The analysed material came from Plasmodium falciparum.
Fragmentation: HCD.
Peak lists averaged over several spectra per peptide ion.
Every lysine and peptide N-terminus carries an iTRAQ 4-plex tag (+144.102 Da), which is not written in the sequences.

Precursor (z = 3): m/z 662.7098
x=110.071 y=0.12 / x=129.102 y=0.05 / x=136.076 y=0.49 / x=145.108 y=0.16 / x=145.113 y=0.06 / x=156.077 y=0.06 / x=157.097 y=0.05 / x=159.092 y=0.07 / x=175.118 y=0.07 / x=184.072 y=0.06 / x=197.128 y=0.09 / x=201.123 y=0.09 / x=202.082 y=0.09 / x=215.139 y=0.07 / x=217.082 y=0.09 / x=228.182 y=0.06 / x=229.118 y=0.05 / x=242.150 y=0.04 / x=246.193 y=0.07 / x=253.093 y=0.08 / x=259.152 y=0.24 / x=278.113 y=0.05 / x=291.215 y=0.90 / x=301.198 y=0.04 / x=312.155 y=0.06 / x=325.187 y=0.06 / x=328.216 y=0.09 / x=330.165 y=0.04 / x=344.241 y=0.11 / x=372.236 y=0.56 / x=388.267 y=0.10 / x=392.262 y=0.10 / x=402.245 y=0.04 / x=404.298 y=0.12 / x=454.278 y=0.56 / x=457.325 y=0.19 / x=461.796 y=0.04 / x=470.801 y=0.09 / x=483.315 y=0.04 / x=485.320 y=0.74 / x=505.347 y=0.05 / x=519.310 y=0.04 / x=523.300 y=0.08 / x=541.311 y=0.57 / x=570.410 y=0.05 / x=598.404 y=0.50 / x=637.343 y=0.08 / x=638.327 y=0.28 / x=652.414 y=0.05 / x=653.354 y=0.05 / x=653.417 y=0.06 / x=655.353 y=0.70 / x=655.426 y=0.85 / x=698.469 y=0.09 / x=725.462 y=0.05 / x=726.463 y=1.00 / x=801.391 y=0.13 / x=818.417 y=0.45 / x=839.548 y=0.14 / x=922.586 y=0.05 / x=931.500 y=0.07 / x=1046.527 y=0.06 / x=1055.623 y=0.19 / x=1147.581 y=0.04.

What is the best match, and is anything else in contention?
#1 NIILGAITDLYNSYK | 0.99

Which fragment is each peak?
291.215 y(1) | 454.278 y(2) | 541.311 y(3) | 655.353 y(4) | 818.417 y(5) | 931.500 y(6) | 1046.527 y(7) | 1147.581 y(8) | 259.152 b(1) | 372.236 b(2) | 485.320 b(3) | 598.404 b(4) | 655.426 b(5) | 726.463 b(6) | 839.548 b(7) | 1055.623 b(9) | 523.300 y(3)-H2O | 637.343 y(4)-H2O | 638.327 y(4)-NH3 | 801.391 y(5)-NH3 | 922.586 b(8)-H2O | 344.241 a(2) | 457.325 a(3) | 570.410 a(4) | 698.469 a(6) | 184.072 internal NS-H2O | 197.128 internal IT-H2O | 201.123 internal DL-CO | 202.082 internal NS | 215.139 internal IT | 217.082 internal TD | 229.118 internal DL | 242.150 internal LGA | 278.113 internal YN | 312.155 internal ITD-H2O | 330.165 internal ITD | 136.076 imm(Y) | 145.108 cleaved tag